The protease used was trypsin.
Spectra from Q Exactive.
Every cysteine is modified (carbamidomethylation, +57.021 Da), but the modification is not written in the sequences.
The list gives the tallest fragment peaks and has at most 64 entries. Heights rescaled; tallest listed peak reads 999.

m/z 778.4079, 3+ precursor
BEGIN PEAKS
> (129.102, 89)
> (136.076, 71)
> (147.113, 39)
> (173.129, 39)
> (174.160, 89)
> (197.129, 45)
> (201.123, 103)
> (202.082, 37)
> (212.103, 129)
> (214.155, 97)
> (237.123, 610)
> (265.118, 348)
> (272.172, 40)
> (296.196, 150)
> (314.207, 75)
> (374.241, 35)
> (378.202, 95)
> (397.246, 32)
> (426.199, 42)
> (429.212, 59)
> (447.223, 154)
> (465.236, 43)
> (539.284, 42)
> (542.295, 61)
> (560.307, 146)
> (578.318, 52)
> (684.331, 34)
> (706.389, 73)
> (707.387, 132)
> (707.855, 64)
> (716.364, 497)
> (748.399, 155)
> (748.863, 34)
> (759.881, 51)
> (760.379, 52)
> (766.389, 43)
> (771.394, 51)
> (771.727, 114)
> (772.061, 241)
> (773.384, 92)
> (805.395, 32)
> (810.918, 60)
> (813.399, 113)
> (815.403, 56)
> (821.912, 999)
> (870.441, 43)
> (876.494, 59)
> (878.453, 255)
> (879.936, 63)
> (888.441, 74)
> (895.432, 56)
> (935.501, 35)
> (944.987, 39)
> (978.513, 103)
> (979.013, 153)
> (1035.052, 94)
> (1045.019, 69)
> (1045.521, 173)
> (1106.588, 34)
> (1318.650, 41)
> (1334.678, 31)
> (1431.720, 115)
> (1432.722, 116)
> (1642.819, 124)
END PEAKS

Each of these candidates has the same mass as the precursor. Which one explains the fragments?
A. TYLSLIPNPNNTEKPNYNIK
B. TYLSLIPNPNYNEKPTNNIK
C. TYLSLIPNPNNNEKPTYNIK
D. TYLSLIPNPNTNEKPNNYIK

Result: A, TYLSLIPNPNNTEKPNYNIK.

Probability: 99%
Peak annotations: 129.102 [y1-H2O]; 136.076 [immonium Y]; 147.113 [y1]; 173.129 [int(LS-CO)]; 201.123 [int(LS)]; 212.103 [int(PN)]; 237.123 [a2]; 265.118 [b2]; 296.196 [int(LSL-H2O)]; 314.207 [int(LSL)]; 374.241 [y3]; 378.202 [b3]; 447.223 [b4-H2O]; 465.236 [b4]; 560.307 [b5-H2O]; 578.318 [b5]; 684.331 [int(PNNTEK)]; 707.855 [y12-NH3^2]; 716.364 [y12^2]; 748.399 [y6]; 773.384 [y13^2]; 813.399 [y14-NH3^2]; 821.912 [y14^2]; 876.494 [y7]; 878.453 [y15^2]; 978.513 [y17^2]; 979.013 [y17^2 iso1]; 1035.052 [y18^2]; 1106.588 [y9]; 1334.678 [y11]; 1431.720 [y12]; 1432.722 [y12 iso1]; 1642.819 [y14]